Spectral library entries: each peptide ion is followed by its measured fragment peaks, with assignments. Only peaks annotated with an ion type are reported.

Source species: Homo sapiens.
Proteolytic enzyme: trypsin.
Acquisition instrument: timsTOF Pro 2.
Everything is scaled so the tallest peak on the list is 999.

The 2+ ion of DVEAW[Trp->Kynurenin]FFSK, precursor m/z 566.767
- 215.102 (30) b2
- 344.145 (38) b3
- 381.211 (45) y3
- 391.162 (20) int. EAW[Trp->Kynurenin]
- 459.723 (37) y7(2+)
- 528.284 (208) y4
- 605.245 (20) b5
- 701.328 (104) y5-NH3
- 718.356 (341) y5
- 789.390 (856) y6
- 900.429 (317) y7-H2O
- 918.435 (999) y7
Probability correct: 90%